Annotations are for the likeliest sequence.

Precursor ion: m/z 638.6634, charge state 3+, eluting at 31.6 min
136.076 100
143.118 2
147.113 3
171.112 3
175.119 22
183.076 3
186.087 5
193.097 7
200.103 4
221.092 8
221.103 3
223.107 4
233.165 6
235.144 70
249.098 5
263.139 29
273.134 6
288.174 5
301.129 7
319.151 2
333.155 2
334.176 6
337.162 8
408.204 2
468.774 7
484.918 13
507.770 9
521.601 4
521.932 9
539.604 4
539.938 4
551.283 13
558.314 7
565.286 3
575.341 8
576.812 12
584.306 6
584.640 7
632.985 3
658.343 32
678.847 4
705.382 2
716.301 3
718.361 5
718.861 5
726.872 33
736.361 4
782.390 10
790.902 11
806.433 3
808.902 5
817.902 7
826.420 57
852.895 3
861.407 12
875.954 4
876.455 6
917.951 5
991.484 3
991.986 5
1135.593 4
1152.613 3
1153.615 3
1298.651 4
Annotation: no assignments
Sequence: none found
Neutral mass: 1912.968 Da

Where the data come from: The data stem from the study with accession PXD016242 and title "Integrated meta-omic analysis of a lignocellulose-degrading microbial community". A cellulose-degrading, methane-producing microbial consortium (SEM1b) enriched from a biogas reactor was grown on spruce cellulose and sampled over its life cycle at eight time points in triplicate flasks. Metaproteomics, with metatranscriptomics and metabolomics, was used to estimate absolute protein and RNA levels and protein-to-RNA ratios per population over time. Conditions of this sample: organism: SEM1b microbial consortium (Ruminiclostridium thermocellum, Coprothermobacter proteolyticus, Methanothermobacter thermautotrophicus and others); material: cells from culture; medium: spruce cellulose medium; time: 23 h. The digesting enzyme was trypsin. Instrument used: Q Exactive. Fragmentation used: HCD.